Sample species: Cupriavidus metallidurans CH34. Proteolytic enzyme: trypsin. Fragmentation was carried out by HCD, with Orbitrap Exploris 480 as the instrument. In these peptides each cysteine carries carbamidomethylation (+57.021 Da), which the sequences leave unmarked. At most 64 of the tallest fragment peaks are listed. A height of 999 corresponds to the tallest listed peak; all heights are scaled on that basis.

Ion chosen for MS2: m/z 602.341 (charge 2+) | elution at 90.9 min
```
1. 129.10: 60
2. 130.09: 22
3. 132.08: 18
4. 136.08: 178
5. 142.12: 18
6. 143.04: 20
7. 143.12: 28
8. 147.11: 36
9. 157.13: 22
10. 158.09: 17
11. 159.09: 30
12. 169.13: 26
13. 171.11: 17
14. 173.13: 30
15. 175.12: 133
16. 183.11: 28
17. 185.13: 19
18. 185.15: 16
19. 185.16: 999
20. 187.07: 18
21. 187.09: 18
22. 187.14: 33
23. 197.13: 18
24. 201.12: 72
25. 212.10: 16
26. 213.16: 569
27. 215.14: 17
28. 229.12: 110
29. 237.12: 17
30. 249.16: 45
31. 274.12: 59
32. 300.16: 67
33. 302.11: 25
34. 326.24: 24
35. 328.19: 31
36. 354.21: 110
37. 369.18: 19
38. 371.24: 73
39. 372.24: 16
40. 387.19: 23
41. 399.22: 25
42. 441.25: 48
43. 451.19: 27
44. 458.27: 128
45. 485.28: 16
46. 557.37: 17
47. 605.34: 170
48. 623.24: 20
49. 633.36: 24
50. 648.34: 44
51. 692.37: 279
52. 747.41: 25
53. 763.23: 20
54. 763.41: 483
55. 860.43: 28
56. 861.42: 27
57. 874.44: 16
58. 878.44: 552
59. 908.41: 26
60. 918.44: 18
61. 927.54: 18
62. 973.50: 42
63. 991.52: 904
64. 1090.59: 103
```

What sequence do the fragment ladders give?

The precursor's neutral mass is 1202.667 Da, given m/z 602.341 and charge 2+.

The y series is read from the C-terminus and starts from water plus a proton (19.018):
y1 175.12: +156.10 = R
y3 371.24: +196.12 = a gap that could be P + V
y4 458.27: +87.03 = S
y5 605.34: +147.07 = F
y6 692.37: +87.03 = S
y7 763.41: +71.04 = A
y8 878.44: +115.03 = D
y9 991.52: +113.08 = L/I
y10 1090.59: +99.07 = V
Going from the last y ion to the whole peptide (MH+): 113.08 = L/I

b ions in order from the N-terminus, measured from a proton (1.007):
b2 213.16: +212.15 = a gap that could be L/I + V
b3 326.24: +113.08 = L/I

The steps fix LVLDASFS[196.12]R, where a mass stands for residues that they leave open. L is written for L/I.

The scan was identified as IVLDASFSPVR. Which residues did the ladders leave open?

196.12 Da is PV, whose residues add up to 196.121.
The whole peptide comes to 1202.666 Da, against 1202.667 measured.

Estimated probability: 0.99
Fragment annotation: 185.16: a2 | 991.52: y9 | 213.16: b2 | 878.44: y8 | 763.41: y7 | 692.37: y6 | 605.34: y5 | 175.12: y1 | 458.27: y4 | 354.21: y3-NH3 | 229.12: LD internal | 1090.59: y10 | 371.24: y3 | 201.12: LD-CO internal | 300.16: LDA internal | 973.50: y9-H2O | 328.19: VLD internal | 860.43: y8-H2O | 169.13: PV-CO internal | 399.22: VLDA internal | 326.24: b3 | 387.19: LDAS internal | 187.07: DA internal | 197.13: PV internal | 158.09: y1-NH3